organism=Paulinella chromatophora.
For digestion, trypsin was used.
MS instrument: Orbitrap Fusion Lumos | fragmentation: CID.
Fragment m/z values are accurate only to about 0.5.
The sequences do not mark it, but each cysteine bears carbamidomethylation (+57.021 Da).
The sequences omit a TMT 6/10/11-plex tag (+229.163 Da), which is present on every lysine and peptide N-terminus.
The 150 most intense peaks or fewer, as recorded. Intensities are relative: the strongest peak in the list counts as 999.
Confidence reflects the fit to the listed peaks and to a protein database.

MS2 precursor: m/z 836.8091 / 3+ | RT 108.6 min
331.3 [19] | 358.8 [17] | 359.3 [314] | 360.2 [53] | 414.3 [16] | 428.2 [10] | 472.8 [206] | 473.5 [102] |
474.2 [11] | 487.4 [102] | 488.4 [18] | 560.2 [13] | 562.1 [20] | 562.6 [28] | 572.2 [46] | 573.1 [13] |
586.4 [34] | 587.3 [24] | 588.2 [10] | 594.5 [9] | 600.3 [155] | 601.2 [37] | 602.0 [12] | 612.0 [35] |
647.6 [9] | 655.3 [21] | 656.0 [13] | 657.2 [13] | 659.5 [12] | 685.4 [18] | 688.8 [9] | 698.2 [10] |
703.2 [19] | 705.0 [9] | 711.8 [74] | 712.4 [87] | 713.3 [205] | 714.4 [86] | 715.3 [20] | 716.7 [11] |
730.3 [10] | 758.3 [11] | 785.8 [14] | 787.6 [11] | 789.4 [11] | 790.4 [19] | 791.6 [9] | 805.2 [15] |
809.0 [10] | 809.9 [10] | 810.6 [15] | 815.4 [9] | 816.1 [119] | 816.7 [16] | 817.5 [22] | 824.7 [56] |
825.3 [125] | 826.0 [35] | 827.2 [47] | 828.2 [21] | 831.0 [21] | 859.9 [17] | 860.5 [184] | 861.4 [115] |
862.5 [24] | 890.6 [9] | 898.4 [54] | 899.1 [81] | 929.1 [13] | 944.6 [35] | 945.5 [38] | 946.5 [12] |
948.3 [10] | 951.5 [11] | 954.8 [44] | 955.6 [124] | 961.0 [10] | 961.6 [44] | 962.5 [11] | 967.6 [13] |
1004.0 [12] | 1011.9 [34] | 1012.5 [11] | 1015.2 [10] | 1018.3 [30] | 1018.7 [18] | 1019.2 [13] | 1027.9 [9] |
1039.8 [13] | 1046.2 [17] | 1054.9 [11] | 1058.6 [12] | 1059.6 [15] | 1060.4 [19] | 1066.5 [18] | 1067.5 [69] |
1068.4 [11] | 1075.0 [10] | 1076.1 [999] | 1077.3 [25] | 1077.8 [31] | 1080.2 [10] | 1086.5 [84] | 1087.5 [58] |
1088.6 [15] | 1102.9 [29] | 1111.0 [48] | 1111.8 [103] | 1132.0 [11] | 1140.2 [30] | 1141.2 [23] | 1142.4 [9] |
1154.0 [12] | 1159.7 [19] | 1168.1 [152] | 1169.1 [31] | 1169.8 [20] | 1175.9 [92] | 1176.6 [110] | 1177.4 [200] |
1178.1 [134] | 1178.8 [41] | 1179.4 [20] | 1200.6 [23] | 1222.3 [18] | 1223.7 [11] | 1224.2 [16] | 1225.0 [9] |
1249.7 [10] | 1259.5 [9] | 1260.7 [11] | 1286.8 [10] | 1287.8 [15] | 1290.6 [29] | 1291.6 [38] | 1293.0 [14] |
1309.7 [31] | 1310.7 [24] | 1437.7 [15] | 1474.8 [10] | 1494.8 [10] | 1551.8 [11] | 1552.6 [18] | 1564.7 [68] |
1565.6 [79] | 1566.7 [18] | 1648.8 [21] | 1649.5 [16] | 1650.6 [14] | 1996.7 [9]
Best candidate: EQIIFPEISYDKIDAIR [almost certain]
PTMs: only the fixed ones
Chemical formula: C110[13C]8H188N24[15N]2O33
Mass error: +0.5 ppm
Share of listed intensity explained: 40%
Backbone bonds with an ion: 11 of 16
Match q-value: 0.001
Precursor neutral mass: 2507.405 Da
Fragment annotation:
359.3	y3 or b1
472.8	y6++
487.4	b2
488.4	b2 M+1
572.2	a3
600.3	b3 or b8++
612.0	y8++
655.3	y9++
712.4	y10++
713.3	b4
714.4	b4 M+1
816.1	y12-H2O++
825.3	y12++
831.0	prec-H2O+++
860.5	b5
861.4	b5 M+1
898.4	y13++
944.6	y6
961.6	b12++
1011.9	y15++
1018.3	b13++
1086.5	b7
1087.5	b7 M+1
1111.0	b15++
1168.1	b16++
1291.6	y9-H2O
1309.7	y9
1310.7	y9 M+1
1564.7	b11
1565.6	b11 M+1
1648.8	y12